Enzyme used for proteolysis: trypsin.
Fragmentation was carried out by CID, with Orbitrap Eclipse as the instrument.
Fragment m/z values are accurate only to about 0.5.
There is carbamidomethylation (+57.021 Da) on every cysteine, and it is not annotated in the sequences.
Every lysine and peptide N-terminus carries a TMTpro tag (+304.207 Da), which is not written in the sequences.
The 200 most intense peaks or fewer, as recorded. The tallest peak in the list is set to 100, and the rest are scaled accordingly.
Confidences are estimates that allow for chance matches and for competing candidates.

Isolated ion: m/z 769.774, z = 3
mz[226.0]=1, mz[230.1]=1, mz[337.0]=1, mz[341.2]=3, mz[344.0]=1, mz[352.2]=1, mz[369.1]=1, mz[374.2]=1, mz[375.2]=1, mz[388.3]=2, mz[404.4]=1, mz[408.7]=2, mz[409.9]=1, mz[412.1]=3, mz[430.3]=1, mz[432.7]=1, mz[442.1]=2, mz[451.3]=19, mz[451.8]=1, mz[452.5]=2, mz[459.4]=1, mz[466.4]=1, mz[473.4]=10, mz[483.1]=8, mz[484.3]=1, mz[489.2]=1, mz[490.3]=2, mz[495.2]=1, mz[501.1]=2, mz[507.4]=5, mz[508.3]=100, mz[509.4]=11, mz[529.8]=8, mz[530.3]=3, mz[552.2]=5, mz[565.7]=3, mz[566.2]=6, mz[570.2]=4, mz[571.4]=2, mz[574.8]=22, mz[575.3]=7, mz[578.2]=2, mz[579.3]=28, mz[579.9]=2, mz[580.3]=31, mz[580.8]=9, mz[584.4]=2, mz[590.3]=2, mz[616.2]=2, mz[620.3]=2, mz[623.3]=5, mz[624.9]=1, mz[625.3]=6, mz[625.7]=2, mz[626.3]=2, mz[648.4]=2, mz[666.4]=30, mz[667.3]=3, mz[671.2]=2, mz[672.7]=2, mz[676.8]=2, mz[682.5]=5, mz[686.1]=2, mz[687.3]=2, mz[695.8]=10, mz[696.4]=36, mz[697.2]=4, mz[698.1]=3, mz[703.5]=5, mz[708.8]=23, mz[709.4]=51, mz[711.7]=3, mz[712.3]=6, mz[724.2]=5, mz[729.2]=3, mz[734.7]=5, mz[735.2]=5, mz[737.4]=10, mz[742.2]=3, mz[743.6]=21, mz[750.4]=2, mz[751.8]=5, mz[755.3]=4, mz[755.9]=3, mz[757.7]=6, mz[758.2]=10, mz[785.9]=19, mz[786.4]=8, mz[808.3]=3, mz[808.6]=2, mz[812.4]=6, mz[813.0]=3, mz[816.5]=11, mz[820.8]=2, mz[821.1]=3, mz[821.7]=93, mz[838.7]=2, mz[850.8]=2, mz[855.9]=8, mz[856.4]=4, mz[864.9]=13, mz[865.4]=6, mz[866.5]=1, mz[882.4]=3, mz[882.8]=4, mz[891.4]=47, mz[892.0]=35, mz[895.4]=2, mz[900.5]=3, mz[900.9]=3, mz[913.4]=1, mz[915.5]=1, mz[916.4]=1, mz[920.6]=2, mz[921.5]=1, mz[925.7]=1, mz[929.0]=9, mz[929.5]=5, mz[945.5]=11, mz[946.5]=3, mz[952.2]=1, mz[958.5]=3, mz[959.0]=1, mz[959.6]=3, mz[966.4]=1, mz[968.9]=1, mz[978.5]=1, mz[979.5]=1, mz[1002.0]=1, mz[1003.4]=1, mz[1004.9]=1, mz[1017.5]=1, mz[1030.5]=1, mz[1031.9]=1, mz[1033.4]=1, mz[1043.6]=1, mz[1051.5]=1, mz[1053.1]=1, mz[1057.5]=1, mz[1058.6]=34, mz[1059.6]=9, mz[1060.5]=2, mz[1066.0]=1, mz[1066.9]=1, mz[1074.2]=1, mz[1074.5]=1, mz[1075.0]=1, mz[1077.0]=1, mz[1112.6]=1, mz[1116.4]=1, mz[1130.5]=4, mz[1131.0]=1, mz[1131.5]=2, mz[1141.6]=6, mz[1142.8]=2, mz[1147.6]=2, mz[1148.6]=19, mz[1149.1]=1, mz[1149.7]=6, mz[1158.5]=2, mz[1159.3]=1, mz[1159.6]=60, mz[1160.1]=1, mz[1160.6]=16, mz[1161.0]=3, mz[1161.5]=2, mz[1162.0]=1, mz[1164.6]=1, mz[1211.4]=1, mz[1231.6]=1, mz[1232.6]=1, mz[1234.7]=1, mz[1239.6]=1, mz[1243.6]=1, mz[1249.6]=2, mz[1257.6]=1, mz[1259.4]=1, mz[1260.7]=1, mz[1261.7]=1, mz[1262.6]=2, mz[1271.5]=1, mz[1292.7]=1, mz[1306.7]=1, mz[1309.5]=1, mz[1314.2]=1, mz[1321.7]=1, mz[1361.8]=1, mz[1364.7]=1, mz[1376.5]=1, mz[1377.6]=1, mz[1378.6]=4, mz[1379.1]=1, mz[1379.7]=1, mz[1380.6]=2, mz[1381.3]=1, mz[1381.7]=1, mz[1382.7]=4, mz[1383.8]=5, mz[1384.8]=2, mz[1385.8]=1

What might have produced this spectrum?
GVELLELTPQDAASAGK (0.99)

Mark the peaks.
  508.3 y2
  821.7 b13(2+)
  1159.6 b8
  891.4 b15-18(2+)
  1058.6 b7
  580.3 b8(2+)
  666.4 y4
  579.3 y3
  574.8 y9(2+)
  785.9 b12(2+)
  1148.6 y9
  451.3 y1
  864.9 b14(2+)
  509.4 y2 iso1
  816.5 b5
  945.5 b6
  473.4 b6(2+)
  737.4 y5
  929.0 b16(2+)
  1059.6 b7 iso1
  855.9 b14-18(2+)
  625.3 y10(2+)
  1141.6 b8-18
  703.5 b4
  667.3 y4 iso1
  900.5 b15(2+)
  946.5 b6 iso1
  750.4 b11(2+)
  490.3 y2-18
  1142.8 b8-18 iso1

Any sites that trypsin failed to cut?
Missed cleavages: none.

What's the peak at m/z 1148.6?
The identity of the m/z 1148.6 peak is y9: the last 9 residues (PQDAASAGK), charge 1+.